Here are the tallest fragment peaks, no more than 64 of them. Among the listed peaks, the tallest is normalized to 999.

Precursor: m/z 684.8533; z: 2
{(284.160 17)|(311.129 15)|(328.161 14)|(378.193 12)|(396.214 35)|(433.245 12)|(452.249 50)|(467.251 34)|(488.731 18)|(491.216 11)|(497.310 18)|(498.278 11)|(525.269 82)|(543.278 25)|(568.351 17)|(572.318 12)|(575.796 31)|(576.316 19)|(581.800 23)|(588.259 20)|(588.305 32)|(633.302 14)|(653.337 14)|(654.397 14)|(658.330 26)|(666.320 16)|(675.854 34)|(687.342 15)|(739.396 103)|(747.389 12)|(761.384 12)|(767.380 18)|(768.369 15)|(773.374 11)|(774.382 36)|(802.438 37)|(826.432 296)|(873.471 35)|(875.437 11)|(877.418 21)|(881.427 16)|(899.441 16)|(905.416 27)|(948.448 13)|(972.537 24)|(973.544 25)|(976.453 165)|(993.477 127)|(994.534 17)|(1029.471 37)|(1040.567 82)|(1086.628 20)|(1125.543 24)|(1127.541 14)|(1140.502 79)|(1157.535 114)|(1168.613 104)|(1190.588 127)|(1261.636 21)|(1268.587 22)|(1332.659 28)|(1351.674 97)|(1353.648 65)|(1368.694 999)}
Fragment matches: y_4 452.249 | y_7 +SSI 739.396 | y_8 +S 826.432 | y_9 +K(+86.04) 1040.567 | y_10 +Q 1168.613 | b_4 543.278 | b_4-H2O 525.269 | b_8-H2O 899.441 | precursor-H2O 2+ 675.854 | precursor 1368.694
Best candidate: EAQK(+86.04)SSSIASFK (0.40)
Observed mass: 1367.692 Da

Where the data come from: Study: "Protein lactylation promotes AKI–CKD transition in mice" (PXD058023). The sample analysed here came from Mus musculus. The sample: material: kidney. Proteolytic enzyme: trypsin. Spectra from timsTOF Pro. Note that fragments of known charge are reported as if singly charged.